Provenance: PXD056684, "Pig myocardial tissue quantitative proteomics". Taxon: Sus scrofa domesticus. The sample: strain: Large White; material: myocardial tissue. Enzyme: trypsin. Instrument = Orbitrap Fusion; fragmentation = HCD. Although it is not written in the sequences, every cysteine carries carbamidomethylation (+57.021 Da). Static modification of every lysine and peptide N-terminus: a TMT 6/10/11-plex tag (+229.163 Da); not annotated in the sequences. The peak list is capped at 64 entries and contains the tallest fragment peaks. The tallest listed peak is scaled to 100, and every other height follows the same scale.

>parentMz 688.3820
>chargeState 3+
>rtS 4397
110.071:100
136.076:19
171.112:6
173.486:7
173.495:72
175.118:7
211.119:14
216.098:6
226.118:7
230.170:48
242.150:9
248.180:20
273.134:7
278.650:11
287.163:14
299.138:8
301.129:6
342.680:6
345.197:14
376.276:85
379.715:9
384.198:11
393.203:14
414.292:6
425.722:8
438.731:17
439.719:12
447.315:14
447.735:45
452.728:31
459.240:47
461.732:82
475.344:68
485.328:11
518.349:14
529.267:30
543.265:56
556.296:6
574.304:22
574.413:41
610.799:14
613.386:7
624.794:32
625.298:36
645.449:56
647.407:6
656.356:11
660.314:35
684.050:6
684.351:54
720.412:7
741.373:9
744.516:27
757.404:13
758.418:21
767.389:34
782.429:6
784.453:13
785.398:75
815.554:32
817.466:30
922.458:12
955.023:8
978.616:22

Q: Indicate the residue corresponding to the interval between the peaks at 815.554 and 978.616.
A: The residue matching the gap of 163.062 is tyrosine (Y), residue mass 163.063.

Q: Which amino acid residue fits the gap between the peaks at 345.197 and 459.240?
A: The distance between the peaks is 114.043, which fits the residue mass of asparagine (N), 114.043.

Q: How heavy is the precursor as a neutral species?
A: That works out to 2062.124 Da: (m/z − 1.00728) × 3.

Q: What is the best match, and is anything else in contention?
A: DNPQTHYYAVAVVK
Estimated probability: 0.99

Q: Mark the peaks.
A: immonium H (110.07), y_1 (376.28), b_6++ (461.73), b_5 (785.40), y_2 (475.34), b_7++ (543.27), y_4 (645.45), b_4 (684.35), intact tag (230.17), b_2 (459.24), y_3 (574.41), b_8++ M+1 (625.30), b_9++ (660.31), b_5-H2O (767.39), b_8++ (624.79), y_6 (815.55), b_6-H2O++ (452.73), y_5 (744.52), y_7 (978.62), immonium Y (136.08), b_1 (345.20), a_5 (757.40), b_6 (922.46), a_4 (656.36), int. AVA (242.15), int. HY-CO (273.13), int. PQ (226.12), int. AV (171.11), int. HY (301.13), b_3 (556.30)
Probable second peptide in the scan: AIAQGNLSNTDVQAAK (3+), giving b_2 (414.29), y_2 (447.32), b_3 (485.33), y_3 (518.35), b_4 (613.39), b_6 (784.45)